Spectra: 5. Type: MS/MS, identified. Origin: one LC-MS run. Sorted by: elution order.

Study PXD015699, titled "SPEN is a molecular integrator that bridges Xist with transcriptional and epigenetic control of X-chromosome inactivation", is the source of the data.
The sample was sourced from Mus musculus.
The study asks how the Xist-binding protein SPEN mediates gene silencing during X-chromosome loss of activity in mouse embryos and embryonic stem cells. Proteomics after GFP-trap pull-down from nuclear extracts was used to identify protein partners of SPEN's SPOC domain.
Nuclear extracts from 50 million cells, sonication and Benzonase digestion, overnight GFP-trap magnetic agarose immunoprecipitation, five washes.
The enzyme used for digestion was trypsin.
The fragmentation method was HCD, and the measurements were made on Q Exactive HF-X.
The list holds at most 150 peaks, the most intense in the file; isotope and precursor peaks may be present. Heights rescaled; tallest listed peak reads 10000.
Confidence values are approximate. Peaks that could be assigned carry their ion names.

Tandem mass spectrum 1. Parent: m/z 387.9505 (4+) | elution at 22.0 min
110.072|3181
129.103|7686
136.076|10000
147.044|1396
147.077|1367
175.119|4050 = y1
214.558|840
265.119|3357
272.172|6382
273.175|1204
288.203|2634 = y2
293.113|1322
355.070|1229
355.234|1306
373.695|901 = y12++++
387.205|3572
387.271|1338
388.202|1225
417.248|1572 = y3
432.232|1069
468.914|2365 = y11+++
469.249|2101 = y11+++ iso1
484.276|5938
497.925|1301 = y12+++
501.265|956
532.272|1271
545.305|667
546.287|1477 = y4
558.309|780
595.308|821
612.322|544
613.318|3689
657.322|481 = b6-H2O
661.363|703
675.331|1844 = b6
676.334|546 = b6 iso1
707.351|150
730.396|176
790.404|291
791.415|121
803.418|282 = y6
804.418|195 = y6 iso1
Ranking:
1. GSMRDKAKEEELR (secure, 99%)
Molecular formula: C62H109N21O23S; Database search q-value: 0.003

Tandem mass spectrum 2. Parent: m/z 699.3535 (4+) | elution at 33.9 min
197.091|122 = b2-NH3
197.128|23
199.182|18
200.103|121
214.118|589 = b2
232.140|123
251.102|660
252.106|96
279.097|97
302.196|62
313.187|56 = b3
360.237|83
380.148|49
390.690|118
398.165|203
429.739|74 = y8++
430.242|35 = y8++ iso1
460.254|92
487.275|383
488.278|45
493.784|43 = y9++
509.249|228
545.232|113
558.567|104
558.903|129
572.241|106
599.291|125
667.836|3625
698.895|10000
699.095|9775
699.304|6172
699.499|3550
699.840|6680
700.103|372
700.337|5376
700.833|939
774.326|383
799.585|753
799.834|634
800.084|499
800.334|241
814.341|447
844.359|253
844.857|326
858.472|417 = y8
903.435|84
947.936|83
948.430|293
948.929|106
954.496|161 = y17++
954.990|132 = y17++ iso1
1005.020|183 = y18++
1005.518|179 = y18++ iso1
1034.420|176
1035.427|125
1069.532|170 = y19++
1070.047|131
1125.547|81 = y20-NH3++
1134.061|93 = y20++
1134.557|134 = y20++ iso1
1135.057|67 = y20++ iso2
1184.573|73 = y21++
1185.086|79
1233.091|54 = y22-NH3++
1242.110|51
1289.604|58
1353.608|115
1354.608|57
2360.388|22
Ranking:
1. VNVNTEETFSDNKDSKKPSLQTNAK (probable, 90%)
Molecular formula: C117H192N34O45; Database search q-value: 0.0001; Protein match: Adenomatous polyposis coli protein (Apc, Q61315)

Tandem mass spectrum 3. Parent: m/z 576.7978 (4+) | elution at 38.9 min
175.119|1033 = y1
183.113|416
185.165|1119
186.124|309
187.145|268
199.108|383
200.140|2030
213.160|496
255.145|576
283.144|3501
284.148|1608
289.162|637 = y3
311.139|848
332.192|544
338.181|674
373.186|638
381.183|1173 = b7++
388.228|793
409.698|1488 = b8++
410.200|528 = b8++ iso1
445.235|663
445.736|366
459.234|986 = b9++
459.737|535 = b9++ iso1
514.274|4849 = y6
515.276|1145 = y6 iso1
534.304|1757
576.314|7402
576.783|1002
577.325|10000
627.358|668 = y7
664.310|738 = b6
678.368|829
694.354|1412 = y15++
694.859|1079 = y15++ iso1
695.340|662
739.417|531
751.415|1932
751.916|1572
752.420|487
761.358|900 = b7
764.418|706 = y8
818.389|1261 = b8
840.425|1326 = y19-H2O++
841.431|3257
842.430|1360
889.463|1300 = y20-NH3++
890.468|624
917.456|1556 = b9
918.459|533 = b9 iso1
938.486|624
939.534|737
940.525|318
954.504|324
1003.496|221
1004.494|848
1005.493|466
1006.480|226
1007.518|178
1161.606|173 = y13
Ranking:
1. SHREPGPGVPEGPSGVHIPAGGGR (probable, 90%)
Molecular formula: C98H154N34O31; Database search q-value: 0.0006; Protein match: Thyroid receptor-interacting protein 6 (Trip6, Q9Z1Y4)

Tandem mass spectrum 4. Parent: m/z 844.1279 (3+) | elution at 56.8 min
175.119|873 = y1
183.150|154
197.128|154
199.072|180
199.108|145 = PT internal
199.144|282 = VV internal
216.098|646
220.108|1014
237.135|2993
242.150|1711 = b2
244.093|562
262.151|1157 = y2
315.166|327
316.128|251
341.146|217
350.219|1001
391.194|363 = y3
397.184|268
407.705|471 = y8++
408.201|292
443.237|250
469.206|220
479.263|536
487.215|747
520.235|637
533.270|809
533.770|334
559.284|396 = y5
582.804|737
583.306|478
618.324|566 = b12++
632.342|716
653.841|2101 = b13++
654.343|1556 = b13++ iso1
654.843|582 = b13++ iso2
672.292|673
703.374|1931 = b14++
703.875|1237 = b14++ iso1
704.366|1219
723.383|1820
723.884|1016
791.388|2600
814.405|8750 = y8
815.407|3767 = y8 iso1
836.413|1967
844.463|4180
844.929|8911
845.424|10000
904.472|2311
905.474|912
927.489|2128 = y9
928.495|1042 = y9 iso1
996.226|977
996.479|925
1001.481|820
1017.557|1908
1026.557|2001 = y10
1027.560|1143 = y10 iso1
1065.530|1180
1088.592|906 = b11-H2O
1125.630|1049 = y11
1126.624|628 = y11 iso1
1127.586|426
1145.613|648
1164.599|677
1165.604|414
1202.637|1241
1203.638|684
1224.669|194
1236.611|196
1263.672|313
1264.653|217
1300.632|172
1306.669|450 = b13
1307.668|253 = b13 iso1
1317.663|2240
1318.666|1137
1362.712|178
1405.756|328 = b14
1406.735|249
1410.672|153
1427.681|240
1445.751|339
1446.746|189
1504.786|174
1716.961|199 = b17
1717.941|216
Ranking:
1. LQPSRPAAPTSEAVVVLPASPAESR (probable, 90%)
Molecular formula: C110H184N32O36; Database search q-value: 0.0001; Protein match: Zinc finger protein 280B (Zfp280b, Q505F4)

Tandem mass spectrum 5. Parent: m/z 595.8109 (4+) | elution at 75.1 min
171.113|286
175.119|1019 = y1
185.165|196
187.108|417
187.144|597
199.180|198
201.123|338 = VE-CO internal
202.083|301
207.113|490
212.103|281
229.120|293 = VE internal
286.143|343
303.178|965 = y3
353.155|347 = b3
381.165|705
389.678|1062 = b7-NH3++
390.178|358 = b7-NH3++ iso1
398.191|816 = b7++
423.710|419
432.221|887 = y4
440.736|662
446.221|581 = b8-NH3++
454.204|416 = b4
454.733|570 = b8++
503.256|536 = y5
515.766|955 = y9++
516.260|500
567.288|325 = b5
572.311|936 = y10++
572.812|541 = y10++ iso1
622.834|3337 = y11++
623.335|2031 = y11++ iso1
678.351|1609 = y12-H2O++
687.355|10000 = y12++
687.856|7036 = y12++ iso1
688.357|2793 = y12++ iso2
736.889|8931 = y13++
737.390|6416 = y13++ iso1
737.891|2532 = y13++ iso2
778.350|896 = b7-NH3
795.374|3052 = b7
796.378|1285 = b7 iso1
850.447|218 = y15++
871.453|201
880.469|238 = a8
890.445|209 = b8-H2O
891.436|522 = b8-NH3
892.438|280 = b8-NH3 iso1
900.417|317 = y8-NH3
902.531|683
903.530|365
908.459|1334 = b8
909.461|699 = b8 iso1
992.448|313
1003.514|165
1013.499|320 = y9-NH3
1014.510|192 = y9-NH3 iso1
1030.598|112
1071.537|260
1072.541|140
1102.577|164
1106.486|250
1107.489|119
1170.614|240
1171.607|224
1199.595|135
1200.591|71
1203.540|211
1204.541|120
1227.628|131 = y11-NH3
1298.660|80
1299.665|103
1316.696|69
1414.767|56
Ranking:
1. TNHTLNNLVETLLREEAEGAR (secure, 99%)
Molecular formula: C99H166N32O36; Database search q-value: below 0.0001; Protein match: E3 ubiquitin-protein ligase TRIM35 (Trim35, Q8C006)